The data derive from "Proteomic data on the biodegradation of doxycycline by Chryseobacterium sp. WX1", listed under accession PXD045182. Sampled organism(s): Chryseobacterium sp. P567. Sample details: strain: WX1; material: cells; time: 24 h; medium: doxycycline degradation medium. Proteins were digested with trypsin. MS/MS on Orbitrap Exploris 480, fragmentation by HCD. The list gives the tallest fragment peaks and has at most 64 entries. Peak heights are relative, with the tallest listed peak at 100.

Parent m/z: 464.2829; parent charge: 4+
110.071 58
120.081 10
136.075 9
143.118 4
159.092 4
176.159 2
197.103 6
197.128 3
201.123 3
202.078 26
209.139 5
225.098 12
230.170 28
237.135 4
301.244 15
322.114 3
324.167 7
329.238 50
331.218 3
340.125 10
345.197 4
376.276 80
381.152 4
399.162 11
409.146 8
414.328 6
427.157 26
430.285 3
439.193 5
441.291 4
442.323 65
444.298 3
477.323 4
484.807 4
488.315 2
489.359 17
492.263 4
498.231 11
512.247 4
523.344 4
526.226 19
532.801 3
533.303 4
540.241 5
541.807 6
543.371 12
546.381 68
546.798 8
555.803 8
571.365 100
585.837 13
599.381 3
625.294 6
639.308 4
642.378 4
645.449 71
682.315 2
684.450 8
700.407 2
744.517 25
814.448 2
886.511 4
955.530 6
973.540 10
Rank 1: (+229.16)-VLELSDSHVVGLK(+229.16)
Assignment confidence: 99%
Mods: a TMT 6/10/11-plex tag on the N-terminus and a TMT 6/10/11-plex tag on K13 | Molecular formula: C78[13C]8H146N18[15N]2O24 | Calculated monoisotopic mass: 1853.1028 Da | Precursor mass error: -0.2 ppm | Explained intensity: 81% | Observed mass: 1853.102 Da | Order not shown by the fragments: S5-D6
Peak annotations: imm H = 110.071 | int SH-CO = 197.103 | int LS = 201.123 | int HV-CO = 209.139 | int SH = 225.098 | intact tag = 230.170 | int HV = 237.135 | a1 = 301.244 | int DSH-H2O = 322.114 | int SHV = 324.167 | b1 = 329.238 | int DSH = 340.125 | y1 = 376.276 | a2 = 414.328 | int SDSH = 427.157 | int DSHV = 439.193 | y6^2 = 441.291 | b2 = 442.323 | y7^2 = 484.807 | y2 = 489.359 | a3 = 543.371 | y3 = 546.381 | b8-H2O^2 = 546.798 | b8^2 = 555.803 | b3 = 571.365 | y9^2 = 585.837 | y10^2 = 642.378 | y4 = 645.449 | b4 = 684.450 | y5 = 744.517 | b6 = 886.511 | b7-H2O = 955.530 | b7 = 973.540